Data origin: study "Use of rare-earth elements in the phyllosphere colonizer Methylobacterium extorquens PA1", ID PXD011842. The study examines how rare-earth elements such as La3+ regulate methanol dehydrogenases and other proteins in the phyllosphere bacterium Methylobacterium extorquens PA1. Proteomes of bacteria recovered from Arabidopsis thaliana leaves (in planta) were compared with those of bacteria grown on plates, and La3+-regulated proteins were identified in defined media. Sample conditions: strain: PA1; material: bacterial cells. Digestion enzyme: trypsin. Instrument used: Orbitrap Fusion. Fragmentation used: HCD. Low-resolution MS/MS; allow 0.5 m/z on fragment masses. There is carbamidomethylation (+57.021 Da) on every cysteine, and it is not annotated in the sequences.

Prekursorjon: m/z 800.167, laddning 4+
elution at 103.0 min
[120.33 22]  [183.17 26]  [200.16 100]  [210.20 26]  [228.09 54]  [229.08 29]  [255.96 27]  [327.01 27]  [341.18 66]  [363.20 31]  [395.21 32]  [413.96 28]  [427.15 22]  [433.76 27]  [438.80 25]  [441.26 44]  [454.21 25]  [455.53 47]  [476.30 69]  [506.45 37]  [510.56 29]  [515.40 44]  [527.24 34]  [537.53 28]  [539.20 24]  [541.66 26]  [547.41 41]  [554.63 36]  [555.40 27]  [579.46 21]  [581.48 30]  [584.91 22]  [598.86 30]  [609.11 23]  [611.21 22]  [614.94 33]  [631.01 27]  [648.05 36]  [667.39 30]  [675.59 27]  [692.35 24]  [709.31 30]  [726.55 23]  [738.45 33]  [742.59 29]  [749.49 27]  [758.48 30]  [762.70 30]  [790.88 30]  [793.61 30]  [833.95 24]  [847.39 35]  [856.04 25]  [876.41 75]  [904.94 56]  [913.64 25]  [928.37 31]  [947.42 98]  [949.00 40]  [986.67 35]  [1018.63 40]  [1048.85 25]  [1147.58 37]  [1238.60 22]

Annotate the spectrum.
{"363.20": "y3", "476.30": "y4", "547.41": "y5", "675.59": "y6", "876.41": "y8", "438.80": "y8^2", "947.42": "y9", "1018.63": "y10", "1147.58": "y11", "631.01": "y12^2", "228.09": "b2", "341.18": "b3", "667.39": "b6", "598.86": "b12^2", "856.04": "b17^2", "210.20": "b2-H2O", "200.16": "a2", "762.70": "y7 or b15^2"}

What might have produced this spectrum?
NLINVLDTGAANLTNADLNLEAANSQALSTR, probability 0.99

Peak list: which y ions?
y3, y4, y5, y6, y8, y9, y10, y11 and y12.